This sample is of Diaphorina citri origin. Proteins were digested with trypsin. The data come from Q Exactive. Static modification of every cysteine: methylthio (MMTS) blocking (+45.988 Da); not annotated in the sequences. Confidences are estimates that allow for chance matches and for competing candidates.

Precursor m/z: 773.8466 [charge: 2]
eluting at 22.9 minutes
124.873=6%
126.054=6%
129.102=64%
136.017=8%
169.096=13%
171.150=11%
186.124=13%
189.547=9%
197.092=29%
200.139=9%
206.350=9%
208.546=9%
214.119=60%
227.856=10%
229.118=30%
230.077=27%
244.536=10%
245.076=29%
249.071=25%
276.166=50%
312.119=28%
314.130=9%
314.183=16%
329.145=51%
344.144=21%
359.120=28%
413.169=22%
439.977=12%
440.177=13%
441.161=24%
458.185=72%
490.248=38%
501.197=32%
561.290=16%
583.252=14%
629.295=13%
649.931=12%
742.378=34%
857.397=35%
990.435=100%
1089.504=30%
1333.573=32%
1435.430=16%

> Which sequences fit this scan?
VNDEVGEENAKIDD
Assignment confidence: very high

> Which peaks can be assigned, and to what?
a2 186.124
b2-NH3 197.092
AK internal 200.139
b2 214.119
EV internal 229.118
ND internal 230.077
DE internal 245.076
y2 249.071
b3-NH3 312.119
NAK internal 314.183
b3 329.145
y3-H2O 344.144
NDE internal 359.120
b4-H2O 440.177
b4-NH3 441.161
b4 458.185
y4 490.248
y5 561.290
y9 990.435
y10 1089.504
y12 1333.573

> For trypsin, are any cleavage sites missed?
1, after K11.